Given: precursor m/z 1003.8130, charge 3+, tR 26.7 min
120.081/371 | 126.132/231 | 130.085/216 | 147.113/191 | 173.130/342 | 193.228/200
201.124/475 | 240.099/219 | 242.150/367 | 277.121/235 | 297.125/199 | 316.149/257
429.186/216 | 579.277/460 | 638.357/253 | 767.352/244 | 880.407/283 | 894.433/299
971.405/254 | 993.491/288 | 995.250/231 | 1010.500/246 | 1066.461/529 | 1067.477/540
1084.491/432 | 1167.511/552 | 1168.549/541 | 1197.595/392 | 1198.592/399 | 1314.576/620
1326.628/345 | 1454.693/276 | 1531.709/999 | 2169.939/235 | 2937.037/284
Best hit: MAQNPHEYLIEQLQFTGDESVGSSSNK 90%
Monoisotopic mass: 3008.3822 Da; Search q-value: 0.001; Source protein: Major capsid protein (MCP, A0A059V7K8); Protein positions: 152-178; Stretches of unproven order: M1-Y8, L13-Q14, G17-D18, E19-V21, G22-N26
Ions assigned: immonium F (120.081), y1-NH3 (130.085), y1 (147.113), internal QL (242.150), internal ESV (316.149), y6 (579.277), y9 (894.433), b8 (971.405), y11 (1066.461), b9-NH3 (1067.477), b9 (1084.491), y12 (1167.511), b10 (1197.595), b10 iso1 (1198.592), y13 (1314.576), b11 (1326.628), b12 (1454.693)

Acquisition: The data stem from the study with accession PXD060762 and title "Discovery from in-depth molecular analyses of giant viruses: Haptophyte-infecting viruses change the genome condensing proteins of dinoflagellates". Taxonomy: Prymnesium kappa virus. For digestion, trypsin was used. Mass spectrometer Orbitrap Exploris 240, fragmentation HCD.